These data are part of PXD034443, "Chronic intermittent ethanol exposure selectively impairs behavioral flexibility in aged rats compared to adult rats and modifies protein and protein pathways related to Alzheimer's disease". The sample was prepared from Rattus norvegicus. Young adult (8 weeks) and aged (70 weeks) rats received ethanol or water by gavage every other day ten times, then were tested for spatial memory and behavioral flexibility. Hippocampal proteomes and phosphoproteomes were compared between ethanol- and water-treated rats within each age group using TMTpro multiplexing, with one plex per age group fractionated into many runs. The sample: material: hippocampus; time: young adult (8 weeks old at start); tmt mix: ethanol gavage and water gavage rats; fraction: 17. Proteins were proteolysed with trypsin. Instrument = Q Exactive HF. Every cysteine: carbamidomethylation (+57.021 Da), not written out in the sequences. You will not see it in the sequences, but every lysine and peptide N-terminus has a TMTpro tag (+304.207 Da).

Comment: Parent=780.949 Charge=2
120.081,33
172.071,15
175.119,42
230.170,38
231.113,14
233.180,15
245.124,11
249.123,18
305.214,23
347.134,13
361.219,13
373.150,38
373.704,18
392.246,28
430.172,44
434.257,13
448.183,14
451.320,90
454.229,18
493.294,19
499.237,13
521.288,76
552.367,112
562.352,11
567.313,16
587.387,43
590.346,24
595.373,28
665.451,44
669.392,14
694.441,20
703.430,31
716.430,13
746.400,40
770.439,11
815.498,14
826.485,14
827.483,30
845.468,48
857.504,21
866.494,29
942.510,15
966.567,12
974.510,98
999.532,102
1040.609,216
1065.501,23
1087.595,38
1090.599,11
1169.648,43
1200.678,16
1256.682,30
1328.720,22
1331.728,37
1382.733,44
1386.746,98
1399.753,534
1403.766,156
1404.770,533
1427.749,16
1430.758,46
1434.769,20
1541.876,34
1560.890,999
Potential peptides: {"SEPQVEIIVSR": 0.99}
PTMs: only the fixed ones | Intensity explained: 42% | Protein match: Regulating synaptic membrane exocytosis protein 1 (Rims1, Q9JIR4) | Measured neutral mass: 1559.883 Da
Fragment ions: 175.119 [y1], 245.124 [y2-NH3], 305.214 [cleaved tag], 361.219 [y3], 392.246 [b1], 493.294 [a2], 521.288 [b2], 587.387 [y5], 590.346 [a3], 716.430 [y6], 746.400 [b4], 815.498 [y7], 845.468 [b5], 974.510 [b6], 1040.609 [y9], 1087.595 [b7], 1169.648 [y10], 1200.678 [b8], 1560.890 [prec]